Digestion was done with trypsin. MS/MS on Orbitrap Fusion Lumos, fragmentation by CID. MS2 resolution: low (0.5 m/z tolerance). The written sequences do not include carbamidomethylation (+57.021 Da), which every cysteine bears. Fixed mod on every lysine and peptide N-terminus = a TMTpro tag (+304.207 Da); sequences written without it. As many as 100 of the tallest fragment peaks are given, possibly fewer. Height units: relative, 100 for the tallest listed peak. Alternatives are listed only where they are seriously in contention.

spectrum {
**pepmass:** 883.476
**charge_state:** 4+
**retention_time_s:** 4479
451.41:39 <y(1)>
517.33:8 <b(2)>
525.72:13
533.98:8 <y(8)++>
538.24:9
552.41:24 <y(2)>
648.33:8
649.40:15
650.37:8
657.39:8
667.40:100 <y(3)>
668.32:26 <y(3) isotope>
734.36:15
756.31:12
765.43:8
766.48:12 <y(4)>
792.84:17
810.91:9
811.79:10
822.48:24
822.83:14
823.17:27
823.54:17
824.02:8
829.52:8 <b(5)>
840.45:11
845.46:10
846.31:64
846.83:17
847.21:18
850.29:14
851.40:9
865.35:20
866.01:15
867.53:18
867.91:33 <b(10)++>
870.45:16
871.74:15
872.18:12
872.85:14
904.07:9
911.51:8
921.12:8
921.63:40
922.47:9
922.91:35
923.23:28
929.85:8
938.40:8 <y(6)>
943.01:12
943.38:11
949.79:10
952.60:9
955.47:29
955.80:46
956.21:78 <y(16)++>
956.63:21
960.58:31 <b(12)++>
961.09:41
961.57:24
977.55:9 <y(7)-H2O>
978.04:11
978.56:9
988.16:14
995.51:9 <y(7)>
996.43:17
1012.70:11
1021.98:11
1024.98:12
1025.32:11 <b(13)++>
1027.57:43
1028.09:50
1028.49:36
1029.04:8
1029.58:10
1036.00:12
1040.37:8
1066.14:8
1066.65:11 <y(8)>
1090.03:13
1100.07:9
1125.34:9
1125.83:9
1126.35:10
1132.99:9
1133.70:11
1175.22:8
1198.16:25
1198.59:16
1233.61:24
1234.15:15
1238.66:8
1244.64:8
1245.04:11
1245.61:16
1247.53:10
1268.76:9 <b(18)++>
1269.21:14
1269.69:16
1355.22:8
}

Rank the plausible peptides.
LVPSQEETKLSVEESEAAGDGVDTK, probability 99%

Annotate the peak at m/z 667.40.
m/z 667.40 is identified as y(3), representing the last 3 residues (DTK), charge 1+.

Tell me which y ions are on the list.
y1, y2, y3, y4, y6, y7, y8 and y16.

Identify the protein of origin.
Nuclear autoantigenic sperm protein (NASP, P49321), residues 418 to 442.